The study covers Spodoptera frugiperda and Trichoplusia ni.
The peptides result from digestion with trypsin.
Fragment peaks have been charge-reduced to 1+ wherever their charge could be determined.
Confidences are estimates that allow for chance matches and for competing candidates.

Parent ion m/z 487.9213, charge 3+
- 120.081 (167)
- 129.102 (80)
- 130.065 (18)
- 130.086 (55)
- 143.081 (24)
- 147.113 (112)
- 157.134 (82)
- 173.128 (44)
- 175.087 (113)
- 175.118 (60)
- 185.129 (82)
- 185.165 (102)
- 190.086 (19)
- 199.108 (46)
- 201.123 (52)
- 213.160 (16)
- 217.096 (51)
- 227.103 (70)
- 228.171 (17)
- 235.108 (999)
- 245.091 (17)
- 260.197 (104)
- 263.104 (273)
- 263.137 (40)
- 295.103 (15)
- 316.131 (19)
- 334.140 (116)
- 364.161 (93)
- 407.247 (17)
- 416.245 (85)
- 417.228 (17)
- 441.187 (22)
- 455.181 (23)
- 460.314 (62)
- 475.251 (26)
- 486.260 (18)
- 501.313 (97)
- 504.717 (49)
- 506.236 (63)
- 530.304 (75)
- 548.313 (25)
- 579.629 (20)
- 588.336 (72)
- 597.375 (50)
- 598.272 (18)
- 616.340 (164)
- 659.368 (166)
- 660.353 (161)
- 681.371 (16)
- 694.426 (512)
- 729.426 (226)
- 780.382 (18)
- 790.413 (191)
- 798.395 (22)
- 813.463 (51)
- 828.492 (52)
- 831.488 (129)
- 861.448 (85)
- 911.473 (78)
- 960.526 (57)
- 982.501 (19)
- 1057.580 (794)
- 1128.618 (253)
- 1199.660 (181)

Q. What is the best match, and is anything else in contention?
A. DFAAPEHPHSILK (confident)

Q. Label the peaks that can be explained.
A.
a2: 235.108
y9: 1057.580
y6: 694.426
b2: 263.104
y10: 1128.618
y11: 1199.660
F immonium: 120.081
y7: 831.488
b3: 334.140
y1: 147.113
y2: 260.197
internal PEH: 364.161
y7 2+: 416.245
y1-H2O: 129.102
internal PE: 227.103
y4: 460.314
y8: 960.526
y1-NH3: 130.086
internal SI: 201.123
y5: 597.375
internal PE-CO: 199.108
internal SI-CO: 173.128
internal AA: 143.081
b3-H2O: 316.131
internal PEHPH: 598.272
b2-H2O: 245.091

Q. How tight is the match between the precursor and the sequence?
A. Theoretical m/z 487.9210; mass error +0.6 ppm.

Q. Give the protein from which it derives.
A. protein-tyrosine-phosphatase (LOC118280661, A0A9R0DZH3, Spodoptera frugiperda), residues 1076 to 1088 (shared; other genes: 2).

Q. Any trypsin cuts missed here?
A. Missed sites: 0.